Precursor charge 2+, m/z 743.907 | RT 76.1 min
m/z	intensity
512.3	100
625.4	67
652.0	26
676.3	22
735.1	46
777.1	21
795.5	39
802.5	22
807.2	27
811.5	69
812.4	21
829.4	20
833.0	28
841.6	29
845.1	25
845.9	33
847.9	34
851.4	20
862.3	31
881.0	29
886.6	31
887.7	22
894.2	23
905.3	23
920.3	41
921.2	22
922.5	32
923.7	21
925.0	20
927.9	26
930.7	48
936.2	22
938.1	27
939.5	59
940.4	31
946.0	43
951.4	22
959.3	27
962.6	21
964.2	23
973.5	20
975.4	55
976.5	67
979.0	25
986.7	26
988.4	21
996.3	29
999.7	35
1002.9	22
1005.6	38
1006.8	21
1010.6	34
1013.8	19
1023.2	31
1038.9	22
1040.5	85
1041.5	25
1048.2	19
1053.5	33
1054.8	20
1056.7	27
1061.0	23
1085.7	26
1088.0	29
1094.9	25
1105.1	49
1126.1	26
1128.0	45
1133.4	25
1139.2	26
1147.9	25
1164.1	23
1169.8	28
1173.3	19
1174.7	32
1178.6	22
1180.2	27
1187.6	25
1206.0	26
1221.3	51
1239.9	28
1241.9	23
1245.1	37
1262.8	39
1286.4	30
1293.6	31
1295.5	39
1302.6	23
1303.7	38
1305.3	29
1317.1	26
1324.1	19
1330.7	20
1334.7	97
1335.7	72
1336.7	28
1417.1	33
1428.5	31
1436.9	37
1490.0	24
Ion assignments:
512.3,y4
1334.7,b11
1040.5,y8
1335.7,b11 isotope
811.5,y6
625.4,y5
939.5,y7
975.4,b8
735.1,prec-H2O++
940.4,y7 isotope
862.3,b7
652.0,y10++
1041.5,y8 isotope
1187.6,y9
1302.6,y10
676.3,b6
812.4,y6 isotope
Peptide: ALDFTQWLM(ox)VLK(+6)
Estimated probability: 0.99
Modifications: oxidation on M9 and a heavy SILAC label on K12; Monoisotopic mass: 1485.7997 Da; Intensity explained: 27%; Backbone bonds with an ion: 8 of 11; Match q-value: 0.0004; Organism: Mus musculus; Order not shown by the fragments: A1-L2, M9-L11

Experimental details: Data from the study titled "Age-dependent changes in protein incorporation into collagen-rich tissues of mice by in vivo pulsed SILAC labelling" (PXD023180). Organism(s): Mus musculus. Cleaved with trypsin. Precursors were fragmented using CID. Fragment m/z values are accurate only to about 0.5.